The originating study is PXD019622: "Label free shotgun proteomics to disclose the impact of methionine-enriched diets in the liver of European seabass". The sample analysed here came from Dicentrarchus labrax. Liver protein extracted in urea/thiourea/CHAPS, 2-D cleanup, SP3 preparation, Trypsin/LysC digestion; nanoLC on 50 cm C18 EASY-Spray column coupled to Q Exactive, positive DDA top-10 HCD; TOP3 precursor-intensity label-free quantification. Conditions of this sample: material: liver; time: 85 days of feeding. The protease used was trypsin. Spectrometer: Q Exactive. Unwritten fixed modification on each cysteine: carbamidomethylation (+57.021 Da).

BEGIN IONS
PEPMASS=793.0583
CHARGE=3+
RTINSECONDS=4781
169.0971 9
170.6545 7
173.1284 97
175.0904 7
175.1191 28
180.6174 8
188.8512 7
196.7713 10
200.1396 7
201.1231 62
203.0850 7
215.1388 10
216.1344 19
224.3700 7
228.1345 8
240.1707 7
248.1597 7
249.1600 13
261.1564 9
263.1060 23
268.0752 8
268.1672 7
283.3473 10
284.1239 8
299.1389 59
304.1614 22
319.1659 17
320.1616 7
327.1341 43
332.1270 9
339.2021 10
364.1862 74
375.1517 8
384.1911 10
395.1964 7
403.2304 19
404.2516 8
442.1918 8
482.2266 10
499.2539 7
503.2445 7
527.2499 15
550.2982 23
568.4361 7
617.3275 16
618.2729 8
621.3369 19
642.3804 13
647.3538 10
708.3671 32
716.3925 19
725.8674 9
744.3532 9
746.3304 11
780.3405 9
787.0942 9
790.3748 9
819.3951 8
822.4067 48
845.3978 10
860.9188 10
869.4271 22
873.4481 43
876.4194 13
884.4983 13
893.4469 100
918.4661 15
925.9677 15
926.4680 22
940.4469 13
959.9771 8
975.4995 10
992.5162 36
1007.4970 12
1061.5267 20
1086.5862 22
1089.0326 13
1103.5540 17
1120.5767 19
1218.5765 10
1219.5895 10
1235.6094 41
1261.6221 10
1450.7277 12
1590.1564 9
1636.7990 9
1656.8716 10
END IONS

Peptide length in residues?
21 residues in total.

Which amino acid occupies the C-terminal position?
R = arginine.

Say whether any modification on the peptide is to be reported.
Modifications to report: none.

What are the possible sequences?
#1 SIYYITGESKDQVANSAFVER | confident, 99%

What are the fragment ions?
m/z 893.4469: y8
m/z 173.1284: a2
m/z 364.1862: b3
m/z 201.1231: b2
m/z 299.1389: YY-CO internal
m/z 822.4067: y7
m/z 327.1341: YY internal
m/z 1235.6094: y11
m/z 992.5162: y9
m/z 708.3671: y6
m/z 175.1191: y1
m/z 550.2982: y4
m/z 304.1614: y2
m/z 926.4680: y17 2+ 13C
m/z 869.4271: y16 2+
m/z 403.2304: y3
m/z 216.1344: SK internal
m/z 1120.5767: y10
m/z 621.3369: y5
m/z 1103.5540: y10-NH3
m/z 527.2499: b4
m/z 925.9677: y17 2+
m/z 876.4194: y8-NH3
m/z 1089.0326: y19 2+
m/z 1007.4970: y18 2+
m/z 1450.7277: y13
m/z 1219.5895: y11-NH3 13C
m/z 215.1388: IT internal
m/z 1218.5765: y11-NH3
m/z 1636.7990: y15
m/z 725.8674: y13 2+
m/z 375.1517: TGES internal
m/z 228.1345: QV internal
m/z 499.2539: a4
m/z 200.1396: QV-CO internal

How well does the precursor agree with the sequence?
Error in ppm: -2.8 (calculated m/z 793.0605).

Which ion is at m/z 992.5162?
m/z: 992.5162 | Ion: y9 | Description: the last 9 residues (VANSAFVER), charge 1+